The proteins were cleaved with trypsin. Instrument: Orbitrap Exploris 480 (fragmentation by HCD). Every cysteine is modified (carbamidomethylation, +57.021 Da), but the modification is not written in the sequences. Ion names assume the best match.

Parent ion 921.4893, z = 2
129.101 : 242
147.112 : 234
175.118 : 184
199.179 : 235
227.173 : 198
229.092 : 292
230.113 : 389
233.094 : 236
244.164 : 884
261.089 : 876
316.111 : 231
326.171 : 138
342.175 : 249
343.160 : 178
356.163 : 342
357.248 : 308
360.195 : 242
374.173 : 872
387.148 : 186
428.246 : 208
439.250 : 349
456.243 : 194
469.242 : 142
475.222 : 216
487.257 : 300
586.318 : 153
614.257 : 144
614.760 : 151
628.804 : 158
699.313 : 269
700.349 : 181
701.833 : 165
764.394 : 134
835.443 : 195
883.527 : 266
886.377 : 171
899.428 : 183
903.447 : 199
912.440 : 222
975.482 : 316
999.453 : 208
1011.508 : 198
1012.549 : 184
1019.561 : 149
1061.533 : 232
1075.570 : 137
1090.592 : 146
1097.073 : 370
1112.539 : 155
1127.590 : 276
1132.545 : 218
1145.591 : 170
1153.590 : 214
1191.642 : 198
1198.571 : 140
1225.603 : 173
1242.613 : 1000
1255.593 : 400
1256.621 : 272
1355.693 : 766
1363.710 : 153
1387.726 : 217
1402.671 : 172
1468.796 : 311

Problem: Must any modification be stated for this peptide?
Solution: No reportable modification.

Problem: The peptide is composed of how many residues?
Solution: Peptide length = 16 residues.

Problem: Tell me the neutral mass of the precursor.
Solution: It comes to 1840.964 Da, via (m/z − 1.00728) × 2.

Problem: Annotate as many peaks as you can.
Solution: 147.112: y(1); 244.164: y(2); 357.248: y(3); 883.527: y(8); 1127.590: y(10); 1242.613: y(11); 1355.693: y(12); 1468.796: y(13); 261.089: b(2); 374.173: b(3); 487.257: b(4); 129.101: y(1)-H2O; 356.163: b(3)-H2O; 469.242: b(4)-H2O; 233.094: a(2); 199.179: internal-LL-CO; 227.173: internal-LL

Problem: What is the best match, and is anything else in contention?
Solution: EMLLLDDEGNELLLPK
Probability: 90%
Alternative assignments: none close

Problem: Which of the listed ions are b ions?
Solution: b2, b3 and b4.

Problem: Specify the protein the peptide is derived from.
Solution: Transcription termination/antitermination protein NusA (nusA, Q8A2A2, Bacteroides thetaiotaomicron), residues 156 to 171 (other genes whose proteins hold it: 2).

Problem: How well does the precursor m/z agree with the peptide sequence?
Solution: The calculated m/z comes out at 921.4819, for an error of +8.0 ppm.

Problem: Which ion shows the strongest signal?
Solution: Ion: y(11). m/z: 1242.613. Corresponds to the last 11 residues (DDEGNELLLPK), charge 1+.